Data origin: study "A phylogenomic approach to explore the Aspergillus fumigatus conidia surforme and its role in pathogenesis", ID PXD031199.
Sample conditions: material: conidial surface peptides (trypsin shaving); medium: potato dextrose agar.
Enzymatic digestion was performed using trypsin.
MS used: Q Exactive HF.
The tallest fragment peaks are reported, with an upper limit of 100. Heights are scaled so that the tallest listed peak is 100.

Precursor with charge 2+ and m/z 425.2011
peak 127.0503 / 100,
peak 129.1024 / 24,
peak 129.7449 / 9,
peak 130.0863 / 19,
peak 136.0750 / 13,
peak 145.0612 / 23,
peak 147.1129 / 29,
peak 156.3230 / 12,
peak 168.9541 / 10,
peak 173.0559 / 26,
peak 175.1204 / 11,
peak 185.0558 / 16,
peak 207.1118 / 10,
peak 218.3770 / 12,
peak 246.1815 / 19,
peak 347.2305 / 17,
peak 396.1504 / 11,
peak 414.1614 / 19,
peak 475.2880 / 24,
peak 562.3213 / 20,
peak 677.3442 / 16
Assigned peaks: 147.1129 y1 +K; 246.1815 y2 +V; 347.2305 y3 +T; 475.2880 y5 +GA; 562.3213 y6 +S; 677.3442 y7 +D; 173.0559 b2 +GD; 129.1024 y1-H2O; 130.0863 y1-NH3; 145.0612 a2
Potential peptides:
1. GDDSGATVK	firm, 99%
Modified residues: none | Calculated mass: 848.3876 Da | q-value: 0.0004 | Observed mass: 848.388 Da